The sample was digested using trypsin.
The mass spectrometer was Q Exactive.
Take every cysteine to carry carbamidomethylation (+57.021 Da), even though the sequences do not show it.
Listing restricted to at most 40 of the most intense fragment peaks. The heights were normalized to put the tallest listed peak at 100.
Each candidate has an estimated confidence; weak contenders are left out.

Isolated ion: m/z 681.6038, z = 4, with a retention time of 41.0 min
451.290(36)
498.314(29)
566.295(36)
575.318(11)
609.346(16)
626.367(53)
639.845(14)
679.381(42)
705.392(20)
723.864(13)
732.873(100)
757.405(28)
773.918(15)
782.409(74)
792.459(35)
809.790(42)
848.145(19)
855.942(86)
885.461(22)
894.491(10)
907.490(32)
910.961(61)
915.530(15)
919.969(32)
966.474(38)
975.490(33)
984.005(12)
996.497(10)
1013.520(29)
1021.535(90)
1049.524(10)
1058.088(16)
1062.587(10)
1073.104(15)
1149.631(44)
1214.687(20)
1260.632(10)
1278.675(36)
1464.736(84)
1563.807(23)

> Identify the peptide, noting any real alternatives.
KNAALQMQQFVGEEKNDLLDYLR
Estimated confidence: almost certain, 99%
Other candidates: none close

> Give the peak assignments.
mz,ion
732.873,y(12)++
1021.535,y(8)
855.942,y(14)++
1464.736,y(12)
782.409,y(13)++
910.961,y(15)-H2O++
626.367,b(6)
1149.631,y(9)
679.381,y(5)
966.474,b(17)++
566.295,y(4)
1278.675,y(10)
792.459,y(6)
975.490,y(16)-NH3++
919.969,y(15)++
907.490,y(7)
1013.520,b(9)
757.405,b(7)
1563.807,y(13)
885.461,b(8)
609.346,b(6)-NH3
639.845,y(10)++
723.864,y(12)-H2O++
984.005,y(16)++
575.318,y(9)++
996.497,b(9)-NH3
1049.524,y(17)++

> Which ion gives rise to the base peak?
m/z 732.873 corresponds to y(12)++, i.e. the last 12 residues (GEEKNDLLDYLR), charge 2+.

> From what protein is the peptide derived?
MAR-binding filament-like protein (At2g14910, O82329), residues 242 to 264 (not unique: other genes encoding it, 4).